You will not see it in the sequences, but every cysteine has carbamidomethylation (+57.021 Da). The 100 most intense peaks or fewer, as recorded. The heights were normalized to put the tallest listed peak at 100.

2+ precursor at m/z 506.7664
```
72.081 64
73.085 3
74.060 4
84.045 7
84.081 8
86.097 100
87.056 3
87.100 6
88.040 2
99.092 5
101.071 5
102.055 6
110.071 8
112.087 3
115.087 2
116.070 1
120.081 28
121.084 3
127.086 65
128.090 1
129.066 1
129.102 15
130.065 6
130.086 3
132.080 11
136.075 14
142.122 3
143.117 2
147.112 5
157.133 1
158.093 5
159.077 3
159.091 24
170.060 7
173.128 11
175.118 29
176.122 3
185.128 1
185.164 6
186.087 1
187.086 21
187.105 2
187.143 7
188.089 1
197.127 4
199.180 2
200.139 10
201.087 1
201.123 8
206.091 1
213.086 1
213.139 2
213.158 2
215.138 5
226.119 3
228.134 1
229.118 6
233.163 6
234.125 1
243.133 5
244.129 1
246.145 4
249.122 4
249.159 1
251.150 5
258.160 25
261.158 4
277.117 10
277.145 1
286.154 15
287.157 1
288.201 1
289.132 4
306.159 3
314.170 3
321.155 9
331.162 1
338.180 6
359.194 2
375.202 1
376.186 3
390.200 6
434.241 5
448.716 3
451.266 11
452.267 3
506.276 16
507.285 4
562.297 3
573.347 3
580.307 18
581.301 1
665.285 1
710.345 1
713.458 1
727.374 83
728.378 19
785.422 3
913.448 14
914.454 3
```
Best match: VWFELYR (confidence 99%)
Modified residues: none | Calculated mass: 1011.5178 Da | Precursor error: +0.4 ppm | Bonds covered: 6 of 6 | Source protein: EndoU domain-containing protein (PHATRDRAFT_50299, B7GDM1) | Taxon: Phaeodactylum tricornutum | Observed mass: 1011.518 Da
Assignments: 72.081 immonium V, 73.085 immonium V iso1, 84.045 immonium E-H2O, 86.097 immonium L/I, 87.100 immonium L/I iso1, 102.055 immonium E, 112.087 immonium R-NH3, 120.081 immonium F, 121.084 immonium F iso1, 136.075 immonium Y, 158.093 y1-NH3, 159.091 immonium W, 175.118 y1, 176.122 y1 iso1, 215.138 int(EL-CO), 243.133 int(EL), 249.122 int(FE-CO), 258.160 a2, 277.117 int(FE), 286.154 b2, 287.157 b2 iso1, 321.155 y2-NH3, 338.180 y2, 390.200 int(FEL), 434.241 y3-NH3, 448.716 y6-NH3 2+, 451.266 y3, 452.267 y3 iso1, 562.297 y4-H2O, 580.307 y4, 710.345 y5-NH3, 727.374 y5, 728.378 y5 iso1, 913.448 y6, 914.454 y6 iso1

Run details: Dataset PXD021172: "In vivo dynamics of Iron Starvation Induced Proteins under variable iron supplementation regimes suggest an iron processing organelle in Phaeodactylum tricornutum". organism=Phaeodactylum tricornutum. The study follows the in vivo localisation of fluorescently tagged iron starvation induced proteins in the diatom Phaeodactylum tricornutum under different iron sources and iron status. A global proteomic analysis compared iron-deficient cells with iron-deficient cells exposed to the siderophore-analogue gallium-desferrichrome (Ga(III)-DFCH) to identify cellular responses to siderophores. Sample details: material: cells. Enzymatic digestion was performed using trypsin. Which instrument? Q Exactive Plus.